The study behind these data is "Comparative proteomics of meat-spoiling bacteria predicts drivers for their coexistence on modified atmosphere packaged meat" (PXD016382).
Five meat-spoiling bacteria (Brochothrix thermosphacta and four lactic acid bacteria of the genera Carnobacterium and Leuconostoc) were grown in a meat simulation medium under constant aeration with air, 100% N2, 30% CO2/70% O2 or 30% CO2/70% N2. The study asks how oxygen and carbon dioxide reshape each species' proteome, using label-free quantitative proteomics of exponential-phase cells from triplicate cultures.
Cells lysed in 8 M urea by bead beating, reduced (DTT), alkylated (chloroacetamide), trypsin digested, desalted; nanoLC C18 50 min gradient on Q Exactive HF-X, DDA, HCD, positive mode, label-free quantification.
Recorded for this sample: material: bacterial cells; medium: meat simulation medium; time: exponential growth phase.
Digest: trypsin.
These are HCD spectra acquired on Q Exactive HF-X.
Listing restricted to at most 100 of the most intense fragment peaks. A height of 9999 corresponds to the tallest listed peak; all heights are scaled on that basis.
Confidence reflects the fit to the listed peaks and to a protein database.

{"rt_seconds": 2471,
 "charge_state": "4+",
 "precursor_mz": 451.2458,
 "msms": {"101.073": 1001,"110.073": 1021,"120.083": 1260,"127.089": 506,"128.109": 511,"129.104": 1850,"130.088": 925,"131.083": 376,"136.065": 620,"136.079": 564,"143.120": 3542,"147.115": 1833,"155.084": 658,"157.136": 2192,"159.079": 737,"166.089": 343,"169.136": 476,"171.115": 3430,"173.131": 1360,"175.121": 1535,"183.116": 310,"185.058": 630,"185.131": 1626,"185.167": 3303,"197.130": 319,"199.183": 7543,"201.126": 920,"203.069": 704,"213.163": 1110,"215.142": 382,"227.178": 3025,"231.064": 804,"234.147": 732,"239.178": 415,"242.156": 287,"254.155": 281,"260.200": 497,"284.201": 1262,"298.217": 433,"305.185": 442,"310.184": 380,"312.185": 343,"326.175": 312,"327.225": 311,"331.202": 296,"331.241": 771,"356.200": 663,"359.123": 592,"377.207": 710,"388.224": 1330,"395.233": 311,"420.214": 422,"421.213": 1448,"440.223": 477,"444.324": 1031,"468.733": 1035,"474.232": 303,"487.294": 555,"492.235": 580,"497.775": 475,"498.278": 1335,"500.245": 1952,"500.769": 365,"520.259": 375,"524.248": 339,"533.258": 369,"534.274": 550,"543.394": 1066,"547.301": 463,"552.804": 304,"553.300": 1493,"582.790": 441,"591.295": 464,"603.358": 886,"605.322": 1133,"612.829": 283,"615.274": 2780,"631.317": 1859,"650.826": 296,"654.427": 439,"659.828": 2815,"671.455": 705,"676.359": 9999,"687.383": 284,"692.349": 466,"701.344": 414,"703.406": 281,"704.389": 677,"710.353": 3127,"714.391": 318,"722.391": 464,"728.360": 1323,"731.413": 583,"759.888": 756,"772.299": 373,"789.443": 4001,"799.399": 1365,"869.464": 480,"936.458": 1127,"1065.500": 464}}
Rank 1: VAIVTGPVEHAIN[+0.9840]GMHR [firm]
Precursor error: +13.1 ppm
Explained intensity: 32%
Bonds covered: 14 of 16
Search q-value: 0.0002
Precursor neutral mass: 1800.954 Da
Order not fixed by the main ion series: V1-A2, G14-M15
Assignments: {"175.121": "y1", "312.185": "y2", "500.245": "y4", "615.274": "y5", "728.360": "y6", "799.399": "y7", "936.458": "y8", "468.733": "y8(2+)", "1065.500": "y9", "533.258": "y9(2+)", "582.790": "y10(2+)", "631.317": "y11(2+)", "421.213": "y11(3+)", "659.828": "y12(2+)", "440.223": "y12(3+)", "710.353": "y13(2+)", "759.888": "y14(2+)", "171.115": "b2", "284.201": "b3", "524.248": "y9-H2O(2+)", "650.826": "y12-H2O(2+)", "701.344": "y13-H2O(2+)", "143.120": "a2", "254.155": "internal GPV", "326.175": "internal PVE", "534.274": "internal PVEHA", "110.073": "H immonium"}